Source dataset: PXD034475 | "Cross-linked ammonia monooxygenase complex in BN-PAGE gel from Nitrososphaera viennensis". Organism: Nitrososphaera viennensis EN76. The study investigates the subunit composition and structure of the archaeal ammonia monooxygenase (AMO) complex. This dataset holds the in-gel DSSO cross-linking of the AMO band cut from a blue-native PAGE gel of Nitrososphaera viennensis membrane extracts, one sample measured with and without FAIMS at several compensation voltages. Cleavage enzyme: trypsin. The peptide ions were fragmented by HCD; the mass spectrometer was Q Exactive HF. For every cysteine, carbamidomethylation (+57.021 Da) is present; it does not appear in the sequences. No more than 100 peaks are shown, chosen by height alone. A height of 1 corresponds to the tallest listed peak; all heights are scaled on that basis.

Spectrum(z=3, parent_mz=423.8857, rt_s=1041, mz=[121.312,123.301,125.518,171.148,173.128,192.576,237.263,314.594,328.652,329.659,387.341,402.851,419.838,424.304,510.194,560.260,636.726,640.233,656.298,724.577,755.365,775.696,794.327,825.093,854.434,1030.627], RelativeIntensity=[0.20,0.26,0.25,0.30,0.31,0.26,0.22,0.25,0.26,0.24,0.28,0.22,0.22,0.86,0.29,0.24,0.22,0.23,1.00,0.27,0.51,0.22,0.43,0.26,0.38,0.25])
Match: NTTVVVGGEEHK
Estimated confidence: fairly confident
Modified residues: none; Calculated monoisotopic mass: 1268.6361 Da; Explained intensity: 26%; Bonds covered: 3 of 11; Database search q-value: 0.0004; Protein match: Putative glycogen debranching enzyme (NVIE_006100, A0A060HGW7); Measured neutral mass: 1268.635 Da; Order not shown by the fragments: N1-V4, G7-K12
Matched peaks: 328.65 (y(6)^2) | 656.30 (y(6)) | 755.37 (y(7)) | 854.43 (y(8))